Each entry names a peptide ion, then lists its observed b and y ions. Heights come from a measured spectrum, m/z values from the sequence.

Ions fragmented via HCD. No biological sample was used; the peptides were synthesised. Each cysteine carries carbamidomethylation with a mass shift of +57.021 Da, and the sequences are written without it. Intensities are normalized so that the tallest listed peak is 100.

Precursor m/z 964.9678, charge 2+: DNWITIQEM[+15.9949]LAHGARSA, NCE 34
> 230.077 64 = b2
> 333.188 10 = y3
> 404.225 8 = y4
> 416.156 100 = b3
> 461.247 46 = y5
> 529.241 15 = b4
> 598.306 43 = y6
> 630.288 13 = b5
> 650.327 3 = y12++
> 669.343 37 = y7
> 700.851 8 = y13++
> 757.393 7 = y14++
> 782.427 16 = y8
> 907.454 4 = y16++
> 929.462 12 = y9
> 1058.505 12 = y10
> 1186.563 21 = y11
> 1299.647 8 = y12
> 1400.695 16 = y13

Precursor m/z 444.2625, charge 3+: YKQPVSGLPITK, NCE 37
> 147.113 13 = y1
> 210.616 1 = b3++
> 229.652 16 = y4++
> 248.160 83 = y2
> 259.142 3 = b4++
> 292.166 36 = b2
> 361.245 14 = y3
> 420.224 56 = b3
> 458.297 100 = y4
> 517.277 9 = b4
> 571.381 4 = y5
> 616.345 1 = b5
> 628.403 7 = y6
> 715.435 26 = y7
> 760.399 3 = b7
> 911.556 2 = y9

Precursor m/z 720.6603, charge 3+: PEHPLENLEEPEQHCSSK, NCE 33
> 147.113 6 = y1
> 227.103 16 = b2
> 234.145 6 = y2
> 309.637 2 = y5++
> 321.177 10 = y3
> 352.174 6 = b6++
> 364.162 40 = b3
> 409.196 31 = b7++
> 438.187 1 = y7++
> 461.214 2 = b4
> 465.738 12 = b8++
> 481.208 25 = y4
> 486.714 76 = y8++
> 530.259 7 = b9++
> 551.235 3 = y9++
> 574.298 8 = b5
> 594.780 3 = b10++
> 618.266 30 = y5
> 672.298 1 = y11++
> 703.341 19 = b6
> 746.325 18 = y6
> 793.841 4 = y13++
> 817.384 46 = b7
> 850.383 2 = y14++
> 875.368 14 = y7
> 898.910 23 = y15++
> 930.468 23 = b8
> 967.439 4 = y16++
> 972.420 100 = y8
> 1059.510 18 = b9
> 1101.463 17 = y9
> 1188.553 16 = b10
> 1230.505 14 = y10
> 1343.590 2 = y11

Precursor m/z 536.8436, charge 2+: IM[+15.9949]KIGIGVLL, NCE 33
> 132.102 34 = y1
> 245.186 100 = y2
> 261.127 28 = b2
> 365.220 4 = b7++
> 389.222 15 = b3
> 406.784 2 = y8++
> 414.754 24 = b8++
> 471.296 5 = b9++
> 480.302 1 = y9++
> 502.306 14 = b4
> 559.327 16 = b5
> 571.381 3 = y6
> 672.411 17 = b6
> 684.465 3 = y7
> 729.433 29 = b7
> 812.560 32 = y8
> 828.501 68 = b8
> 941.585 9 = b9
> 959.596 18 = y9